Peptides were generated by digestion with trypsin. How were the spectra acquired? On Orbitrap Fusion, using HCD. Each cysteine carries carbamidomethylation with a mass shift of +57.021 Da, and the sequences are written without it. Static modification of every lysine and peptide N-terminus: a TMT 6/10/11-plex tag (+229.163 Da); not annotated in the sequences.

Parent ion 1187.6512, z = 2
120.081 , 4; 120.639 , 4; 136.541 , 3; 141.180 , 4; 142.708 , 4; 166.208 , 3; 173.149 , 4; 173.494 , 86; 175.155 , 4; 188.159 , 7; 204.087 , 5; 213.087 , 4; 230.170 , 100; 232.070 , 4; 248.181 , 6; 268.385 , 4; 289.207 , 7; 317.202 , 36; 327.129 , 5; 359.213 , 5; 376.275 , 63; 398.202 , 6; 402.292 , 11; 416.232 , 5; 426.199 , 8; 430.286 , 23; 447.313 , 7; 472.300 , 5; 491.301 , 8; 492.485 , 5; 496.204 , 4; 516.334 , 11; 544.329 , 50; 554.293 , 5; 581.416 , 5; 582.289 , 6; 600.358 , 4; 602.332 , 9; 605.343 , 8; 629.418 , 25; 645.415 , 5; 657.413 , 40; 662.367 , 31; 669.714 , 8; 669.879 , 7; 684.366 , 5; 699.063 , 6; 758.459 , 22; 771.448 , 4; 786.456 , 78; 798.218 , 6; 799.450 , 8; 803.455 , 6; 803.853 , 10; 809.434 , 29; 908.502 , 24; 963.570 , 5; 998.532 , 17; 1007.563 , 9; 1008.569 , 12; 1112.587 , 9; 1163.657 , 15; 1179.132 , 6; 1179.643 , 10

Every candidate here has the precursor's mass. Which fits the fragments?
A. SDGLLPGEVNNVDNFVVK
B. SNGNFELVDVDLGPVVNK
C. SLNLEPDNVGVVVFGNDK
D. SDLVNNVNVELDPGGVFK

C, peptide SLNLEPDNVGVVVFGNDK.

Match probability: 0.99
Interpreted peaks:
- imm. F, 120.08
- internal PD, 213.09
- cleaved tag, 230.17
- a1+, 289.21
- b1+, 317.20
- internal PDN, 327.13
- y1+, 376.28
- a2+, 402.29
- internal PDNV, 426.20
- b2+, 430.29
- y2+, 491.30
- a3+, 516.33
- b3+, 544.33
- internal PDNVGV, 582.29
- y3+, 605.34
- a4+, 629.42
- b4+, 657.41
- y4+, 662.37
- a5+, 758.46
- b5+, 786.46
- y5+, 809.43
- y6+, 908.50
- b7+, 998.53
- y7+, 1007.56
- b8+, 1112.59
- y9+, 1163.66
- precursor-NH3++, 1179.13
- precursor-NH3++ isotope, 1179.64